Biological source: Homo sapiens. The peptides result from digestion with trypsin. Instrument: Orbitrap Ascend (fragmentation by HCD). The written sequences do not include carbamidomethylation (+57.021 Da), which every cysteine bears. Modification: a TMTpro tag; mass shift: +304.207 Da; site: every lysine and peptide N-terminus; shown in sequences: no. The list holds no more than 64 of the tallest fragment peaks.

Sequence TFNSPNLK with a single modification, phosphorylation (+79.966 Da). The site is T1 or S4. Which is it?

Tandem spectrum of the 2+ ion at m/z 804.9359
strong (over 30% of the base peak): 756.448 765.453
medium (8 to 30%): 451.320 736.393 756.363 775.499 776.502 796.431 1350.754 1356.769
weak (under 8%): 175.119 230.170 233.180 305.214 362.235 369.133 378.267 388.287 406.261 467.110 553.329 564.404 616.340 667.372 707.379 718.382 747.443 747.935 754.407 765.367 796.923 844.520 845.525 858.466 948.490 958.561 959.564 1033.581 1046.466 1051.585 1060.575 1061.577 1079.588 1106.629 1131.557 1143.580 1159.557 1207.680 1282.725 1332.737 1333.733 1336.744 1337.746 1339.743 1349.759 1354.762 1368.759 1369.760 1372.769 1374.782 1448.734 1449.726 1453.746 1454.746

Ion(s) b1 at 406.261 and b3 at 667.372: match for S4, no match for T1. S4 is the site: TFNS[Phospho]PNLK.

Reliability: very strong
Ion assignments:
m/z 775.499: y4
m/z 736.393: b4-H3PO4
m/z 451.320: y1
m/z 406.261: b1
m/z 667.372: b3
m/z 305.214: tag ion
m/z 564.404: y2
m/z 553.329: b2
m/z 844.520: y5-H3PO4
m/z 958.561: y6-H3PO4
m/z 1060.575: b7-H3PO4
m/z 378.267: a1